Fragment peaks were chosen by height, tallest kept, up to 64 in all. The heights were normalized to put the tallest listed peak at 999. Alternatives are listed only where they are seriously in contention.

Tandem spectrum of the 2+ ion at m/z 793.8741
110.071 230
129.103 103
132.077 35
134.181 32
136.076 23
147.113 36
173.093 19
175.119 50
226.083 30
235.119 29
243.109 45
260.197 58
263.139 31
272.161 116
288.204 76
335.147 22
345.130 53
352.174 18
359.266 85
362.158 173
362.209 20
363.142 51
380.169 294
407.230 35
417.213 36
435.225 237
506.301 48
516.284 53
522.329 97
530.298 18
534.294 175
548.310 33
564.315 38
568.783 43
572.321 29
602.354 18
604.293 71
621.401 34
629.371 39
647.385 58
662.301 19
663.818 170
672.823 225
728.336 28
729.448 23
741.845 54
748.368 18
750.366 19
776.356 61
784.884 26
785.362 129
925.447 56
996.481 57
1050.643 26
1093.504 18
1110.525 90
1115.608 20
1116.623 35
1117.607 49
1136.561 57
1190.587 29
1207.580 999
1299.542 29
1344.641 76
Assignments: y1 +R 175.119 | y2 +I 288.204 | y4 +FE 564.315 | y7 +MTE 925.447 | y8 +A 996.481 | y9 +N 1110.525 | y10 +P 1207.580 | y10 2+ 604.293 | y11 +H 1344.641 | y11 2+ 672.823 | b2 +NQ 243.109 | b3 +H 380.169 | b6 +PNA 662.301 | b11 1299.542 | y9-NH3 1093.504 | y11-H2O 2+ 663.818 | y12-NH3 2+ 728.336 | b2-NH3 226.083 | b3-H2O 362.158 | b3-NH3 363.142 | a3 352.174 | prec-NH3 2+ 785.362 | int HP 235.119 | immonium H 110.071
What it could be:
#1 NQHPNAMTEFEIR 99%
Mods: none | Share of listed intensity explained: 60% | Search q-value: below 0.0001 | Protein: Probable translation initiation factor IF-2 (infB, Q6M0I6) | Neutral mass: 1585.734 Da

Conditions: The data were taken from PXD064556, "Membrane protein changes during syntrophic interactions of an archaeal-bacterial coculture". Organisms in this study: Nitratidesulfovibrio vulgaris str. Hildenborough and Methanococcus maripaludis S2. Recorded for this sample: treatment: monoculture; material: whole cells; medium: CCMA medium, anaerobic, 37 °C; time: stationary phase. Protease for the digest: trypsin. The fragmentation method was HCD, and the measurements were made on Orbitrap Exploris 480.